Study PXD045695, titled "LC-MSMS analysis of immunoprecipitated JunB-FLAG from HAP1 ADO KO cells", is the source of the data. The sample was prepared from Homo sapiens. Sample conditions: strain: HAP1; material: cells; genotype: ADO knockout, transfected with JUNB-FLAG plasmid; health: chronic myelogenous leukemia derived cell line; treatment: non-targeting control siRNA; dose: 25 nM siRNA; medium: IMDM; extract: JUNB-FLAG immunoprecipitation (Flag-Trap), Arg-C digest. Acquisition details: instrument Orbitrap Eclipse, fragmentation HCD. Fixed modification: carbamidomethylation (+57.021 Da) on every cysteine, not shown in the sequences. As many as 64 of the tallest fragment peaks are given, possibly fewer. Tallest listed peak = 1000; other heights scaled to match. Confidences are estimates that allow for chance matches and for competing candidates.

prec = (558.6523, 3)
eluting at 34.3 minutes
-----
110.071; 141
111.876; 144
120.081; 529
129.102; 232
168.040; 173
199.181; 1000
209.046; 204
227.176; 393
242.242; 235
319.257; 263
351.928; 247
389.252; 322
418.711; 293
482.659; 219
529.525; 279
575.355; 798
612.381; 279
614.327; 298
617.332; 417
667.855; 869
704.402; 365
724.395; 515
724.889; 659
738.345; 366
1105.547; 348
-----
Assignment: ILITKDSAQESVITR (confident, 99%)
Modified residues: none
Monoisotopic mass: 1672.9359 Da
Precursor mass error: -0.5 ppm
Bond coverage: 7 of 14
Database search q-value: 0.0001
Protein: Rab GTPase-activating protein 1-like (RABGAP1L, Q5R372)
Species: Homo sapiens
Neutral mass: 1672.935 Da
Matched peaks:
389.252  y3+
575.355  y5+
704.402  y6+
1105.547  y10+
617.332  y11++
667.855  y12++
724.395  y13++
227.176  b2+
199.181  a2+